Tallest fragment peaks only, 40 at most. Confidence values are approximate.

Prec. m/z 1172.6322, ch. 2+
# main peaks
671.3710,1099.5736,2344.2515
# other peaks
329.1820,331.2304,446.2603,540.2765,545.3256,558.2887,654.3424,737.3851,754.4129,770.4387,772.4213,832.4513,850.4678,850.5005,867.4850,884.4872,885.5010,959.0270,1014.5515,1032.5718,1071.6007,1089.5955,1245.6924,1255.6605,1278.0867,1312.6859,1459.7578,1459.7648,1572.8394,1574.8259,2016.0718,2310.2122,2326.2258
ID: TNLTQLTIFGGVSQNPQVDALK (prob. 0.99)
Modified residues: none
Formula: C103H170N28O34
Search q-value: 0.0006
Precursor neutral mass: 2343.250 Da
Specificity: one end was not made by the enzyme
Stretches of unproven order: T1-L3, T4-Q5, G11-V12, S13-Q14, P16-Q17, A20-K22
Interpreted peaks: 329.1820: b3 | 331.2304: y3 | 446.2603: y4 | 540.2765: b5-H2O | 545.3256: y5 | 558.2887: b5 | 654.3424: b6-NH3 | 671.3710: b6 | 754.4129: b7-H2O | 770.4387: y7 | 772.4213: b7 | 867.4850: b8-H2O | 884.4872: y8 | 885.5010: b8 | 1014.5515: b9-H2O | 1032.5718: b9 | 1089.5955: b10 | 1099.5736: y10 | 1245.6924: b12 | 1255.6605: y12 | 1312.6859: y13 | 1459.7578: y14 | 1572.8394: y15 | 1574.8259: b15 | 2016.0718: y19 | 2344.2515: p

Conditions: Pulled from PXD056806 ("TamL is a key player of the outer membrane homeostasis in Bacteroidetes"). Source organism: Flavobacterium johnsoniae. Conditions of this sample: medium: CYE medium. The peptides result from digestion with trypsin. The instrument was timsTOF Pro.